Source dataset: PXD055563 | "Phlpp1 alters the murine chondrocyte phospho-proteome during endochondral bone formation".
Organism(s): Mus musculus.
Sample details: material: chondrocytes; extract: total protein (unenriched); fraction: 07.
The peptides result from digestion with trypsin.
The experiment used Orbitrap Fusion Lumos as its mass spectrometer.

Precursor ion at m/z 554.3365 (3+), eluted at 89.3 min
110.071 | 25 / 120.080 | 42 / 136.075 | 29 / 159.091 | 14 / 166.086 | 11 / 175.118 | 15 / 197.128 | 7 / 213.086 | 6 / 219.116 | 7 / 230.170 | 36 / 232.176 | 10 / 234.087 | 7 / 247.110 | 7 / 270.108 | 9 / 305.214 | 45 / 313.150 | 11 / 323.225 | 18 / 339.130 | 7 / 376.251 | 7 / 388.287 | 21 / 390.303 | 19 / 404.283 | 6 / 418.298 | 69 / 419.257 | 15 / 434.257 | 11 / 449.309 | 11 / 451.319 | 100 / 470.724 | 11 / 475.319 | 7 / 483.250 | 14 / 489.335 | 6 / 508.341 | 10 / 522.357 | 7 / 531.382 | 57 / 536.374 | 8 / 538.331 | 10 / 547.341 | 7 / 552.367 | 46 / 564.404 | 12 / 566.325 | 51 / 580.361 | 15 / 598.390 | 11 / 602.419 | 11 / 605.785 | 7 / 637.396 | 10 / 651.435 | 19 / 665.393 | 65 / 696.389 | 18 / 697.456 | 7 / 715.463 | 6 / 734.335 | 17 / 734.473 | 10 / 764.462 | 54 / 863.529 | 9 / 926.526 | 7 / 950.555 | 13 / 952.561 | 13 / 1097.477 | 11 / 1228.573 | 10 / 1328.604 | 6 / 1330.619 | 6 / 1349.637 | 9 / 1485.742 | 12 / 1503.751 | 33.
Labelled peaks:
451.319,y1 +K[+304.2071]
552.367,y2 +T
651.435,y3 +V
419.257,b1 +[+304.2071]-N
566.325,b2 +F
665.393,b3 +V
764.462,b4 +V
863.529,b5 +V
734.473,y4-CH4SO
538.331,a2
637.396,a3
120.080,F immonium
305.214,whole tag
Putative peptide: [+304.2071]-NFVVVM[+15.9949]VTK[+304.2071] (confidence 99%)
Theoretical neutral mass: 1659.9879 Da; Error: -0.1 ppm; Backbone bonds with an ion: 8 of 8; Neutral mass: 1659.988 Da; Residues the ladder does not order: none